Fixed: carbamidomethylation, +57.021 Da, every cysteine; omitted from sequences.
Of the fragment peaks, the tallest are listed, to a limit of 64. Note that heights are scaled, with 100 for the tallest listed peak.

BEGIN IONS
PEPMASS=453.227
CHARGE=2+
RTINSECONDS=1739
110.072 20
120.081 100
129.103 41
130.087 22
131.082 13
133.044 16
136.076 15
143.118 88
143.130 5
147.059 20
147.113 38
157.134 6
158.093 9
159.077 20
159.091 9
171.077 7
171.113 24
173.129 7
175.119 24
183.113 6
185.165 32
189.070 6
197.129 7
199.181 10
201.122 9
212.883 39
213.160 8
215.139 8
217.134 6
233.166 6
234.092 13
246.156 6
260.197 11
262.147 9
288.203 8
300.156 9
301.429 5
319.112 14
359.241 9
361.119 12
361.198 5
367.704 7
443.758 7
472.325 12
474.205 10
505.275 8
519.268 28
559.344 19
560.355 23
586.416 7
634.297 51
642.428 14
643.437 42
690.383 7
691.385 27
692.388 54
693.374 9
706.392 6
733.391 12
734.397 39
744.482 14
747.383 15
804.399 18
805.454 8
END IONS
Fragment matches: a(2) = 131.08, y(1)-NH3 = 158.09, b(2) = 159.08, imm. W = 159.09, y(1) = 175.12, y(2) = 361.20, y(4) = 519.27, y(5) = 634.30, y(6) = 747.38, y(7) = 804.40
Assignment: TGLDSAWR
Est. probability: 99%
Also possible: none
Modifications: none
Matched intensity: 17%
Source protein: Aminopeptidase NAALADL1 (naaladl1, A2BGQ8)
Protein's organism: Danio rerio
Order not fixed by the main ion series: S5-A6

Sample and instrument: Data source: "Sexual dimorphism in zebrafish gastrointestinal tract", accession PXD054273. Species: Danio rerio. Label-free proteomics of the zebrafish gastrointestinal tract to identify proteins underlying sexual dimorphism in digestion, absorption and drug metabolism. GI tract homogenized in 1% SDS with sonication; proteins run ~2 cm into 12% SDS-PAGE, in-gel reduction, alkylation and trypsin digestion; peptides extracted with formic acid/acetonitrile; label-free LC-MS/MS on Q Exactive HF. Sample conditions: material: gastrointestinal tract. Proteolytic enzyme: trypsin. MS instrument: Q Exactive HF | fragmentation: HCD.